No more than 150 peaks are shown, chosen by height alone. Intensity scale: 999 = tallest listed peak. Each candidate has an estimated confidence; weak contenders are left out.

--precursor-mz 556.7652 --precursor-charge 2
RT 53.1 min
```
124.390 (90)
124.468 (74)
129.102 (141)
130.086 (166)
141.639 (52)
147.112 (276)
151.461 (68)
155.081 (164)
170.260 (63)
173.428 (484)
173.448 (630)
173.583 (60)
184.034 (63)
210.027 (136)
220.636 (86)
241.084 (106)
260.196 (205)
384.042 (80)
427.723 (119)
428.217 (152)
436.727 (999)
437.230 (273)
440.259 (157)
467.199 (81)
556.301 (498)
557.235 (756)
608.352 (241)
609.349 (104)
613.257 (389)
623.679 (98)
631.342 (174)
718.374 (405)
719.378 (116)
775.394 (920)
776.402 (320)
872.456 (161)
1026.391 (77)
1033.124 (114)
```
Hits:
- [Gln->pyro-Glu]-QEPGSNQEIK - high
Mods: cyclisation to pyroglutamate on the N-terminus
Calculated mass: 1111.5146 Da
Precursor error: +1.1 ppm
Explained intensity: 56%
Bonds covered: 6 of 9
Observed mass: 1111.516 Da
Residues whose order the peaks leave open: Q1-E2, N6-E8
Peaks accounted for:
y1-H2O 129.102
y1-NH3 130.086
y1 147.112
PG internal 155.081
b2 241.084
y2 260.196
y8-H2O^2 427.723
y8-NH3^2 428.217
y8^2 436.727
y8^2 13C 437.230
PGSNQE internal 613.257
y5 631.342
y6 718.374
y6 13C 719.378
y7 775.394
y7 13C 776.402
y8 872.456

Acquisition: The biological source of the sample is Mus musculus. Sample details: material: testis lysate; treatment: SLX/SLXL1 antibody immunoprecipitation. Proteins were proteolysed with trypsin. Peptide fragmentation: HCD.